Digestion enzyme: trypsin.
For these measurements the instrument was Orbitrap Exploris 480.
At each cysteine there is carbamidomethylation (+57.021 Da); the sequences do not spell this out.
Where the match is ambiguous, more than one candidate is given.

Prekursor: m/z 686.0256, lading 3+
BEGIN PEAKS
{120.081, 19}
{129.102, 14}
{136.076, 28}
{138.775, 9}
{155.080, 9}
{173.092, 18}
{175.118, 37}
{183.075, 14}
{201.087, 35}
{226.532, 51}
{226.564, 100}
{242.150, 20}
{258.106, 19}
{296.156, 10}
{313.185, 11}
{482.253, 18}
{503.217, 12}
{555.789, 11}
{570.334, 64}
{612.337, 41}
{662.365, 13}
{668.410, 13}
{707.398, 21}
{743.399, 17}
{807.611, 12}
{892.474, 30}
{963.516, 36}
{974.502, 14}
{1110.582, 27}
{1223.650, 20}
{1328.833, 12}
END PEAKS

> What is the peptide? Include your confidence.
EALQEYVLFAGQHPAGGLR [near certain, 99%]

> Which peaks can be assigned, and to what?
immonium F (120.081); immonium Y (136.076); a2 (173.092); y1 (175.118); b2-H2O (183.075); b2 (201.087); LQ internal (242.150); QE internal (258.106); b3-H2O (296.156); ALQ internal (313.185); y10++ (482.253); y11++ (555.789); y6 (570.334); y12++ (612.337); y7 (707.398); y14++ (743.399); y9 (892.474); y10 (963.516); y11 (1110.582); y12 (1223.650)

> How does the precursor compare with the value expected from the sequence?
With a calculated m/z of 686.0252, the error comes to +0.6 ppm.

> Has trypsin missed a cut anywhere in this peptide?
Missed sites: 0.

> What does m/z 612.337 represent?
m/z 612.337 is labelled y12++, which refers to the last 12 residues (LFAGQHPAGGLR), charge 2+.

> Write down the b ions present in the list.
b2.